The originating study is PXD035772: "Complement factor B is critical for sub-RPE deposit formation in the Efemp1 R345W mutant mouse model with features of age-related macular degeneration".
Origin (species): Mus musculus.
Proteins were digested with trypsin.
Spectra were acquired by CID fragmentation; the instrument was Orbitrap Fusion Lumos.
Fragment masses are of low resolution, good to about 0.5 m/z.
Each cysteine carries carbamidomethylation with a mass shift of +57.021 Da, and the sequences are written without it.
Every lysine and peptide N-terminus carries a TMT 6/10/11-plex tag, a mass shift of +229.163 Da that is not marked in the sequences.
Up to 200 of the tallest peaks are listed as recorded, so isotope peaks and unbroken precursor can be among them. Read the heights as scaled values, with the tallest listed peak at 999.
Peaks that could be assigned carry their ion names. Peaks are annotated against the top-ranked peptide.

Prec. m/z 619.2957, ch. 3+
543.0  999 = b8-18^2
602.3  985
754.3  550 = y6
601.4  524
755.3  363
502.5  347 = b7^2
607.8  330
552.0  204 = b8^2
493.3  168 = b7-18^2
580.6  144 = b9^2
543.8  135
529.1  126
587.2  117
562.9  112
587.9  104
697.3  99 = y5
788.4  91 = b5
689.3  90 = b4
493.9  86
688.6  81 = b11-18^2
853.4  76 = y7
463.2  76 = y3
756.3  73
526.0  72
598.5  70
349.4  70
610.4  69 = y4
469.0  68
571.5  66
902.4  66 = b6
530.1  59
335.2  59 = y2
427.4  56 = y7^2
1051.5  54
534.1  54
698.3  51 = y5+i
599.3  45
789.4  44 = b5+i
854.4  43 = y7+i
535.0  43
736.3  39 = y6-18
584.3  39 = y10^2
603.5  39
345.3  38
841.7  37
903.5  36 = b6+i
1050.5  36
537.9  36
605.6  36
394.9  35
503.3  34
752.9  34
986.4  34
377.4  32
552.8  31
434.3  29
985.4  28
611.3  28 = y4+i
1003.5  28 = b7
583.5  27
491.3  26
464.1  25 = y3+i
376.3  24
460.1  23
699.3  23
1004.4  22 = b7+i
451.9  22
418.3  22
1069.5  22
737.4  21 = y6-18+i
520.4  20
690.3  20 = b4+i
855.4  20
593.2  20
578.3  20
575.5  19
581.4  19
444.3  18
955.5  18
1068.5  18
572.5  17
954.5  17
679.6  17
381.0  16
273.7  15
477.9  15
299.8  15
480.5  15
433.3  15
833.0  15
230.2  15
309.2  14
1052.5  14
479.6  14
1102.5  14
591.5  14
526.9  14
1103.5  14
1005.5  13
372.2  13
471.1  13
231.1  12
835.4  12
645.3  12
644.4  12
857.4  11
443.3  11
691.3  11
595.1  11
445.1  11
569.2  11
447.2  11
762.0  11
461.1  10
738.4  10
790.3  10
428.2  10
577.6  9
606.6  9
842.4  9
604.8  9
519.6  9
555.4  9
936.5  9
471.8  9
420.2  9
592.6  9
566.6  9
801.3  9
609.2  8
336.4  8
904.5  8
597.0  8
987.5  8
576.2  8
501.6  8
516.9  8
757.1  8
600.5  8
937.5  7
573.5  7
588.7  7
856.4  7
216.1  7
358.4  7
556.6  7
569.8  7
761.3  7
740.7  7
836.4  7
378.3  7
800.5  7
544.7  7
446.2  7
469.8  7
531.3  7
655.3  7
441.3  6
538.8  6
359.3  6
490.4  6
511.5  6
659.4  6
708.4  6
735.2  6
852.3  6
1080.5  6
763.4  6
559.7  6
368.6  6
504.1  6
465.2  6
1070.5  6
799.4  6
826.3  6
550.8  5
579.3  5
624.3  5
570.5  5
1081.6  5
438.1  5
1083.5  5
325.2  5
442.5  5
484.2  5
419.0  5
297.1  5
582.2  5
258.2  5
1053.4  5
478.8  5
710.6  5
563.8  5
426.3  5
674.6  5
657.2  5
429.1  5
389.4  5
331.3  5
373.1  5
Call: NGQCVNTVGSFQCR (99%)
PTMs: only the fixed ones
Monoisotopic mass: 1854.8668 Da
Mass error: -0.8 ppm
Explained intensity: 40%
Bond coverage: 9 of 13
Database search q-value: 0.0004
Neutral mass: 1854.865 Da
Order not shown by the fragments: N1-C4, C13-R14